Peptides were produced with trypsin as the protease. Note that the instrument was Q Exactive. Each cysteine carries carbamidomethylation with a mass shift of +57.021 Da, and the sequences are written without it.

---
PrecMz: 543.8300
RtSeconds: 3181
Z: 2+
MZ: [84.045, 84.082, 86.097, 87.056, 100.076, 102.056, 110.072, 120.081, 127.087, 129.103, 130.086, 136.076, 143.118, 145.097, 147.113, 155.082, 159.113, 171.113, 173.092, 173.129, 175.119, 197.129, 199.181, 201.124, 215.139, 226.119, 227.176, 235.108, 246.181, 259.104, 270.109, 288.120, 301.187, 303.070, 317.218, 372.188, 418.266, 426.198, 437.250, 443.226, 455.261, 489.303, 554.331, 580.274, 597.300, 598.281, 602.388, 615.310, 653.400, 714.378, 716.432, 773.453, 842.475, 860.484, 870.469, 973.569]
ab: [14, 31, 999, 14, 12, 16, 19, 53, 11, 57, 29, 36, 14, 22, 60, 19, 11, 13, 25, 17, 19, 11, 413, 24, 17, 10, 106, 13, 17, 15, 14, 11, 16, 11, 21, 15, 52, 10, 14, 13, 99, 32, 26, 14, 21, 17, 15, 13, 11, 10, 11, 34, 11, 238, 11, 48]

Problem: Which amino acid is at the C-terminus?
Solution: That is lysine (K).

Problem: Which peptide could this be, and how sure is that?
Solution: ILSGNLATAVK (prob. 99%)

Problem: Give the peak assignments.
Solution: 147.113 y(1); 246.181 y(2); 317.218 y(3); 418.266 y(4); 489.303 y(5); 602.388 y(6); 716.432 y(7); 773.453 y(8); 860.484 y(9); 973.569 y(10); 227.176 b(2); 129.103 y(1)-H2O; 130.086 y(1)-NH3; 842.475 y(9)-H2O; 199.181 a(2); 143.118 int AV-CO; 145.097 int AT-CO; 155.082 int AT-H2O; 171.113 int AV; 173.092 int AT; 173.129 int LS-CO; 201.124 int LS; 259.104 int SGN; 372.188 int LSGN; 84.082 immonium K-NH3; 86.097 immonium L/I; 87.056 immonium N

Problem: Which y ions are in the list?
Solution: y1, y2, y3, y4, y5, y6, y7, y8, y9 and y10.

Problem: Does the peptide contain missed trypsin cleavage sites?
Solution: None were missed.